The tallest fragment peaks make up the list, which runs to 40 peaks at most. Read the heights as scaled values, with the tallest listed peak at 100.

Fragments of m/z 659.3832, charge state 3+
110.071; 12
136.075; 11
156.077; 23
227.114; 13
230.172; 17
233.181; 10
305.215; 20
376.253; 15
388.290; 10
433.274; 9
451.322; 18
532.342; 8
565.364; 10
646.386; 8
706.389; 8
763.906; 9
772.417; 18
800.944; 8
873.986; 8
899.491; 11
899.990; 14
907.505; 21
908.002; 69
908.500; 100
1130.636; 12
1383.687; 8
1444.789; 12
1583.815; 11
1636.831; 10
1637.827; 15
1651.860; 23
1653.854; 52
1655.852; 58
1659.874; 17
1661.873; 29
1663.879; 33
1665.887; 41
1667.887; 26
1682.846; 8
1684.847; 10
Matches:
  (tmtpro)-AGVNTVTTLVENK(tmtpro) + a sodium ion in place of a proton (+21.982 Da) (site open) (prob. 0.40)
  other (prob. 0.60)
Observed mass: 1975.128 Da
Marked peaks: 451.322 -> y1, 565.364 -> y2, 1130.636 -> y7, 1444.789 -> y10, 800.944 -> y12 2+, 376.253 -> b1, 433.274 -> b2, 532.342 -> b3, 646.386 -> b4, 305.215 -> intact tag

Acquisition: Biological source: Homo sapiens. Experimental condition: material: cells. Protease: trypsin. Fragmentation method: HCD.